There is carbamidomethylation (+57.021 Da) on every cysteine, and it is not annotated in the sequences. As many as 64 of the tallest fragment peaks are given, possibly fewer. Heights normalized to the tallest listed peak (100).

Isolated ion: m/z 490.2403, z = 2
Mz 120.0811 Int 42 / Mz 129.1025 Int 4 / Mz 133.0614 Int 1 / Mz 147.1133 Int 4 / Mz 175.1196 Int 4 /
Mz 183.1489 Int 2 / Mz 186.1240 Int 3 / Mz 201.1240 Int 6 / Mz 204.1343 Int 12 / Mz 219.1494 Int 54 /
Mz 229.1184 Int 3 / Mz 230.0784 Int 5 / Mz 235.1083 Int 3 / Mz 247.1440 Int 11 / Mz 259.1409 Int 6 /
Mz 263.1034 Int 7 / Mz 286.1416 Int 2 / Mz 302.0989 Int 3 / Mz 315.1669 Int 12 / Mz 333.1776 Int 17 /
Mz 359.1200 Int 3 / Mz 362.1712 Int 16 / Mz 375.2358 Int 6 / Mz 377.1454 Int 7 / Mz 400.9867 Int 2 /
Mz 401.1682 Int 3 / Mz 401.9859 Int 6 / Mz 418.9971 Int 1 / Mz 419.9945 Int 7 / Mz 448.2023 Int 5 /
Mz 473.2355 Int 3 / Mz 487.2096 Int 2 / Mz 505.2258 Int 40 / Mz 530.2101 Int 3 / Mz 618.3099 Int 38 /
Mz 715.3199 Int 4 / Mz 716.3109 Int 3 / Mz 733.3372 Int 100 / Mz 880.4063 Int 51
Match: VFDIGDEGK
ID confidence: confident
Competing matches: none in contention
Modified residues: none
Monoisotopic mass: 978.4658 Da
Mass error: +0.2 ppm
Bonds covered: 8 of 8
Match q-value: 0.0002
Protein: Apoptosis-inducing factor 3-like isoform X1 (LOC113503050, A0A7E5WIY0)
Order not fixed by the main ion series: none
Fragment annotation:
| m/z | ion |
|---|---|
| 147.1133 | y(1) |
| 204.1343 | y(2) |
| 333.1776 | y(3) |
| 448.2023 | y(4) |
| 505.2258 | y(5) |
| 618.3099 | y(6) |
| 733.3372 | y(7) |
| 880.4063 | y(8) |
| 247.1440 | b(2) |
| 362.1712 | b(3) |
| 129.1025 | y(1)-H2O |
| 186.1240 | y(2)-H2O |
| 315.1669 | y(3)-H2O |
| 715.3199 | y(7)-H2O |
| 716.3109 | y(7)-NH3 |
| 219.1494 | a(2) |
| 201.1240 | int(DI-CO) |
| 229.1184 | int(DI) |
| 235.1083 | int(FD-CO) |
| 263.1034 | int(FD) |
| 286.1416 | int(DIG) |
| 302.0989 | int(GDE) |
| 359.1200 | int(GDEG) |
| 401.1682 | int(DIGD) |
| 120.0811 | imm(F) |

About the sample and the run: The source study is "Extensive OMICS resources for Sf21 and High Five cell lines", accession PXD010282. The study covers Spodoptera frugiperda and Trichoplusia ni. The sample: strain: High Five; material: cells; extract: tryptic peptides, high pH reversed-phase prefractionated; method: MaxQuant Andromeda peak list, HCD FTMS. Protease for the digest: trypsin. Fragment peaks have been charge-reduced to 1+ wherever their charge could be determined.